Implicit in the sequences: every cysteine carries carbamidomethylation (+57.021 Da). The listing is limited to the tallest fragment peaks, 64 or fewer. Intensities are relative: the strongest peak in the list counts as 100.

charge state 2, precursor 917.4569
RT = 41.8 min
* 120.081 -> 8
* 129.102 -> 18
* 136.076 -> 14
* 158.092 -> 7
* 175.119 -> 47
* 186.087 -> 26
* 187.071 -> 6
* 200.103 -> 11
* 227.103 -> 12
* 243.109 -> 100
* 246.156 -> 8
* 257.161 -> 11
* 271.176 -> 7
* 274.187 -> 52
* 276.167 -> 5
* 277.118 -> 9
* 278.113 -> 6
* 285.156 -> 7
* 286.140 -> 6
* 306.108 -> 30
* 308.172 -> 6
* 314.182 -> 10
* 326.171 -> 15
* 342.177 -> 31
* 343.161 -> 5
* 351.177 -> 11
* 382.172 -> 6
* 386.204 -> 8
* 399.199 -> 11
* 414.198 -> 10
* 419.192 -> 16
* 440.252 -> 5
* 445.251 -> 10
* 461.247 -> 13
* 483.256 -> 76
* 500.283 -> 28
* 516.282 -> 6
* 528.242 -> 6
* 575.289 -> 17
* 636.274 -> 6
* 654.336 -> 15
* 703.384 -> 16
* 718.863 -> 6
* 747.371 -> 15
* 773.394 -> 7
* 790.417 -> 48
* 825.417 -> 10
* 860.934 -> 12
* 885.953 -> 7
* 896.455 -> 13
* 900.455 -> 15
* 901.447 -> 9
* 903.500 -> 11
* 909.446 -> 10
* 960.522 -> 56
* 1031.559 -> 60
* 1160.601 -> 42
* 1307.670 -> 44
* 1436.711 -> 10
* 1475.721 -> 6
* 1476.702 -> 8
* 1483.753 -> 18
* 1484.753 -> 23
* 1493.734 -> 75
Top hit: [Acetyl]-AAGVGEFEAGISKNGQTR
Match probability: 99%
Elemental formula: C77H124N24O28
Calculated mass: 1832.9017 Da
Error: -1.3 ppm
Intensity explained: 50%
Bond coverage: 15 of 17
Stretches of unproven order: G3-V4, G15-Q16
Peaks accounted for:
immonium F: 120.081
y1-NH3: 158.092
y1: 175.119
int. GQ: 186.087
int. GE: 187.071
y2: 276.167
int. EF: 277.118
int. AGVG: 285.156
int. VGE: 286.140
int. GVGE: 343.161
y4: 461.247
y10^2: 516.282
y5: 575.289
y12^2: 654.336
y6: 703.384
y13^2: 718.863
y14^2: 747.371
y7-NH3: 773.394
y7: 790.417
y16^2: 825.417
y17^2: 860.934
y8: 903.500
y9: 960.522
y10: 1031.559
y11: 1160.601
y12: 1307.670
y13: 1436.711
y14-H2O: 1475.721
y14-NH3: 1476.702
y14: 1493.734

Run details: organism=Homo sapiens. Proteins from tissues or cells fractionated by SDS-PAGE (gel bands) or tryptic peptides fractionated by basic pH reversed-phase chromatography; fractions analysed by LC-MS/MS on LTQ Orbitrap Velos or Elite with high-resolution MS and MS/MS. Recorded for this sample: clinical group: histologically normal; time: adult; material: natural killer cells; extract: basic reversed-phase peptide fractionation; method: basic reversed-phase fractionation, LTQ Orbitrap Elite; fraction: 23. These are HCD spectra.